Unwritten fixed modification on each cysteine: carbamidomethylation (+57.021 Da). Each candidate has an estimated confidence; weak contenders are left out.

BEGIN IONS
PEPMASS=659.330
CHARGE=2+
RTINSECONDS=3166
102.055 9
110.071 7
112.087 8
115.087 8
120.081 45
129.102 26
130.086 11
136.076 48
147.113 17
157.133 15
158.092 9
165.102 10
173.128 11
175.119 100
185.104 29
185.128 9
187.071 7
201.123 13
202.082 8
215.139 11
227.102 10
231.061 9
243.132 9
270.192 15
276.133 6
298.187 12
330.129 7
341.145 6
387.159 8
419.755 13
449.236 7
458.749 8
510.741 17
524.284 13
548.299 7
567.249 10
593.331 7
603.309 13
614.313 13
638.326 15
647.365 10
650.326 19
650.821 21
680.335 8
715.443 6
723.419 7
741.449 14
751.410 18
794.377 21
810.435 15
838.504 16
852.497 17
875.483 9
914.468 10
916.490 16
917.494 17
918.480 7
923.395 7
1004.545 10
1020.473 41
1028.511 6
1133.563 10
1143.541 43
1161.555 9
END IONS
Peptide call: [Formyl]-RLPENLYNDR
How sure: 85%
Not ruled out: anything else, probability 15%
Modified residues: formylation on the N-terminus
Chemical formula: C56H88N18O19
Monoisotopic mass: 1316.6473 Da
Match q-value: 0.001
Organism: Homo sapiens
Residues whose order the peaks leave open: P3-E4
Assigned peaks: 102.055 E immonium, 112.087 R-NH3 immonium, 136.076 Y immonium, 158.092 y1-NH3, 175.119 y1, 185.104 b1, 227.102 internal PE, 270.192 a2, 298.187 b2, 341.145 internal PEN, 387.159 y3-NH3, 510.741 y8 2+, 524.284 b4, 567.249 y4, 638.326 b5, 650.326 precursor-H2O 2+, 650.821 precursor-NH3 2+, 680.335 y5, 751.410 b6, 794.377 y6, 914.468 b7, 1020.473 y8, 1028.511 b8, 1133.563 y9, 1143.541 b9

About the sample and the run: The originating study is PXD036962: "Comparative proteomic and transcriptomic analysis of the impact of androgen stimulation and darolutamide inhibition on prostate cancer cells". The sample comes from Homo sapiens. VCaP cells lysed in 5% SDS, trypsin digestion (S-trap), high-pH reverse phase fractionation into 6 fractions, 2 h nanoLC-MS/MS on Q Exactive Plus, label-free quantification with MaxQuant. Sample conditions: strain: VCaP; material: prostate cancer cell line. The proteins underwent trypsin digestion. Fragmentation was carried out by HCD, with Q Exactive Plus as the instrument.